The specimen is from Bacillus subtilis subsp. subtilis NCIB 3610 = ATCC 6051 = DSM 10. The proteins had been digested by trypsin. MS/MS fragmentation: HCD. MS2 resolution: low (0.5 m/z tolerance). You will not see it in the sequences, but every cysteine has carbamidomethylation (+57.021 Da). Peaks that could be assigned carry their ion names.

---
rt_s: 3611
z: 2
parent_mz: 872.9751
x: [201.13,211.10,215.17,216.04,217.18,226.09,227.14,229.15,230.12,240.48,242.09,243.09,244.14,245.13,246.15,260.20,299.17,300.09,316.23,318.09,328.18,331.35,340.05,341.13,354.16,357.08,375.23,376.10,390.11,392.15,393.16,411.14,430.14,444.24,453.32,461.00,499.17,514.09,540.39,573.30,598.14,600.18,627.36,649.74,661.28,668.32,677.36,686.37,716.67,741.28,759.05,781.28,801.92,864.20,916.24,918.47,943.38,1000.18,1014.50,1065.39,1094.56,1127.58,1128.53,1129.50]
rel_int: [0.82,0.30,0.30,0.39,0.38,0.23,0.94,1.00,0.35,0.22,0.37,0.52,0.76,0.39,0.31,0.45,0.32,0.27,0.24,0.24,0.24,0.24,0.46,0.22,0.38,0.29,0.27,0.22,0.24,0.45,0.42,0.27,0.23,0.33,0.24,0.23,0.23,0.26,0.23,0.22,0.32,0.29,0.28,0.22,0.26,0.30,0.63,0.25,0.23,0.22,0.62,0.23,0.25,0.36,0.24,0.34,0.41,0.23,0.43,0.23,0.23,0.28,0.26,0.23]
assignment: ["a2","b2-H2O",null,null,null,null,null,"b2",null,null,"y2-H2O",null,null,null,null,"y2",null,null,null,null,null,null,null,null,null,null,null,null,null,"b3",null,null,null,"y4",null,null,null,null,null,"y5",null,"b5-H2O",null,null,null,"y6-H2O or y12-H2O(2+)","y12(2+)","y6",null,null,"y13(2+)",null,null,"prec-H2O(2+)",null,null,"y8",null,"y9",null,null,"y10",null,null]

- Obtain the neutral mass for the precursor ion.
  The m/z less the proton mass (1.00728), all multiplied by 2, is 1743.936 Da.

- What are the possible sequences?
  EVYPELAEQLELAIK, probability 99%

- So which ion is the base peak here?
  The peak at m/z 229.15 is the ion b2, which here means the first 2 residues (EV), charge 1+.

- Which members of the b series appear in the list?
  b2 and b3.

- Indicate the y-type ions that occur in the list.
  y2, y4, y5, y6, y8, y9, y10, y12 and y13.

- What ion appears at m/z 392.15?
  Assignment for m/z 392.15: b3, i.e. the first 3 residues (EVY), charge 1+.